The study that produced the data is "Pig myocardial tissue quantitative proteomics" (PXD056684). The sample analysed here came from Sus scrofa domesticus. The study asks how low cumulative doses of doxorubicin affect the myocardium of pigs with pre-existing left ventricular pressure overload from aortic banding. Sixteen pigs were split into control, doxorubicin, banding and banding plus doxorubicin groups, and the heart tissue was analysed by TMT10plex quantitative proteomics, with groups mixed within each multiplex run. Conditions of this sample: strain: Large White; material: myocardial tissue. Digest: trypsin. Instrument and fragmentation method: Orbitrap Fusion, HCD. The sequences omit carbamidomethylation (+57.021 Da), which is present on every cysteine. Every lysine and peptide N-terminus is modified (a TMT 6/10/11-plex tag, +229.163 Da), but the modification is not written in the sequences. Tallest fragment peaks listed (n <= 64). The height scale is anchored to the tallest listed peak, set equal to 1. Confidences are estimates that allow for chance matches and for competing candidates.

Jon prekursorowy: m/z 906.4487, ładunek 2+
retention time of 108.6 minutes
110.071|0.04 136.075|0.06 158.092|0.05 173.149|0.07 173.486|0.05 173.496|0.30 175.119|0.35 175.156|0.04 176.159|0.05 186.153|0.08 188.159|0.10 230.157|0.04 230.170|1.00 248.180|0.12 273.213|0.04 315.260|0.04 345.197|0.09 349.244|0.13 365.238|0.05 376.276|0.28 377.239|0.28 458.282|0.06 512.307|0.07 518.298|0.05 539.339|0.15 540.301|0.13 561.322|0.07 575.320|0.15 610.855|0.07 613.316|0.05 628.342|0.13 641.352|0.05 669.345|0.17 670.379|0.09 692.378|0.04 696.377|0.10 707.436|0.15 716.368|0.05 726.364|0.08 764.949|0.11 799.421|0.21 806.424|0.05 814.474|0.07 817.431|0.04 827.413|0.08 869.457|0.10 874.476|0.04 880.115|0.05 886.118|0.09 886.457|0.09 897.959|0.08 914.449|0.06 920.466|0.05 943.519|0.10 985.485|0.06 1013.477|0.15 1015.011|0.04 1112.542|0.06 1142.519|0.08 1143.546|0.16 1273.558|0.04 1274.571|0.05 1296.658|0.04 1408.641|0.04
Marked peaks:
y1: 376.276
y2: 539.339
y3: 670.379
y4: 799.421
y5: 914.449
y6: 985.485
y8: 1143.546
b1: 377.239
b2: 540.301
b3: 669.345
b4: 726.364
b5: 827.413
b7: 1013.477
b8: 1142.519
b9: 1273.558
a1: 349.244
a2: 512.307
a3: 641.352
imm Y: 136.075
intact tag: 230.170
b9 M+1: 1274.571
Best candidate: FYEGTADEMYK, 99%
Chemical formula: C77[13C]8H124N14[15N]2O25S
Calculated mass: 1810.8853 Da
Bond coverage: 10 of 10
Neutral mass: 1810.883 Da